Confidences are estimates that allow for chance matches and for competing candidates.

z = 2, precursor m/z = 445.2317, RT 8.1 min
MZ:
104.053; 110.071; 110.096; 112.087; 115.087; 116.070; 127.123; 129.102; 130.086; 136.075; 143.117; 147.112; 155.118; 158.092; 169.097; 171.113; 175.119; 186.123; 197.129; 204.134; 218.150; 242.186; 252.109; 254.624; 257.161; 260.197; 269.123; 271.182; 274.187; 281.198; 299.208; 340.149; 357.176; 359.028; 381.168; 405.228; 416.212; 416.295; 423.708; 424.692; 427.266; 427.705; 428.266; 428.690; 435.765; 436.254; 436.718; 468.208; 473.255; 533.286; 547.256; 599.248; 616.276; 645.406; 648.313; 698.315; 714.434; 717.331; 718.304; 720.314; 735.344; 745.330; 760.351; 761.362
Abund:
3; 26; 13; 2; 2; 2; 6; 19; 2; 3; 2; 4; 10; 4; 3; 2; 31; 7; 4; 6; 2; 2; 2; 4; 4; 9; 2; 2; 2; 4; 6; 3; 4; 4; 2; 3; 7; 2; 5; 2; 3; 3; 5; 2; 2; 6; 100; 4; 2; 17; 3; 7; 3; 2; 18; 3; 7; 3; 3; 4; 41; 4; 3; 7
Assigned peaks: 175.119: y1, 274.187: y2, 405.228: y3, 533.286: y4, 648.313: y5, 735.344: y6, 155.118: b1, 357.176: b3, 616.276: b5, 158.092: y1-NH3, 257.161: y2-NH3, 717.331: y6-H2O, 340.149: b3-NH3, 468.208: b4-NH3, 599.248: b5-NH3, 698.315: b6-NH3, 127.123: a1, 436.718: precursor-NH3^2, 104.053: Imm-M, 112.087: Imm-R-NH3
Proposed peptide: [Delta:H(2)C(2)]-KSDQMVR (90%)
Modified residues: an acetaldehyde adduct on the N-terminus
Theoretical neutral mass: 888.4487 Da
Matched intensity: 57%
Bonds covered: 6 of 6
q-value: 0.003
Protein match: Large ribosomal subunit protein uL1 (rplA, B2UQY5)
Measured neutral mass: 888.449 Da

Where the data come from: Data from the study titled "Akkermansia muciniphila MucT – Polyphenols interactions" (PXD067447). Sample from Akkermansia muciniphila ATCC BAA-835. Recorded for this sample: strain: MucT (ATCC BAA-835); material: cells; medium: basal medium; treatment: vehicle control; time: 21 h. Cleaved with trypsin. Instrument: Orbitrap Exploris 480 (fragmentation by HCD).